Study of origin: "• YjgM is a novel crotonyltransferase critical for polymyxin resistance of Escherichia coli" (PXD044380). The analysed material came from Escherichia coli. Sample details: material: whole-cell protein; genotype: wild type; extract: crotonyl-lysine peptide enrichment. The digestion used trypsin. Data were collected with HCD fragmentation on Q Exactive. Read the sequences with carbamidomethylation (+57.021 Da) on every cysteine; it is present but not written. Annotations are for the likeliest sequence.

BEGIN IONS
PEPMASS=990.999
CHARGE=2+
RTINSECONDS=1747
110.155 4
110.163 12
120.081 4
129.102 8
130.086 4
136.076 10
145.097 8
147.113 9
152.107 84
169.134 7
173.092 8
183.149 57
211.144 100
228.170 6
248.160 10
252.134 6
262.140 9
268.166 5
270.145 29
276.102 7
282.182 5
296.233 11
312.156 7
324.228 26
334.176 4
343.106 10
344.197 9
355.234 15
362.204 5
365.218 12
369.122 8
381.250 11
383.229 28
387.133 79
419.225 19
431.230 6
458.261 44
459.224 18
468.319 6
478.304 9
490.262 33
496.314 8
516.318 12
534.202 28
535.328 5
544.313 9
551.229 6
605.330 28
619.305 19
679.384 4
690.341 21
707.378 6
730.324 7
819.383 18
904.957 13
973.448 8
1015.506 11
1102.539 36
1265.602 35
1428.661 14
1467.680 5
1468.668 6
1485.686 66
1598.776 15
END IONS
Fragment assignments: 147.113 -> y1+ +K; 248.160 -> y2+ +T; 362.204 -> y3+ +N; 419.225 -> y4+ +G; 490.262 -> y5+ +A; 619.305 -> y6+ +E; 690.341 -> y7+ +A; 819.383 -> y8+ +E; 1015.506 -> y9+ +K[Crotonyl]; 1102.539 -> y10+ +S; 1265.602 -> y11+ +Y; 1428.661 -> y12+ +Y; 1485.686 -> y13+ +G; 1598.776 -> y14+ +I; 904.957 -> y16++ +PL; 173.092 -> b2+ +TA; 270.145 -> b3+ +P; 383.229 -> b4+ +L; 496.314 -> b5+ +I; 129.102 -> y1-H2O+; 130.086 -> y1-NH3+; 344.197 -> y3-H2O+; 1467.680 -> y13-H2O+; 1468.668 -> y13-NH3+; 252.134 -> b3-H2O+; 365.218 -> b4-H2O+; 478.304 -> b5-H2O+; 535.328 -> b6-H2O+; 145.097 -> a2+; 355.234 -> a4+; 468.319 -> a5+; 183.149 -> internal PL-CO; 211.144 -> internal PL; 282.182 -> internal APL; 324.228 -> internal PLI; 334.176 -> internal IGY; 381.250 -> internal PLIG; 544.313 -> internal PLIGY; 707.378 -> internal PLIGYY; 136.076 -> imm Y
Peptide candidates:
1. TAPLIGYYSK[Crotonyl]EAEAGNTK (confidence 90%)
Molecular formula: C89H137N21O30
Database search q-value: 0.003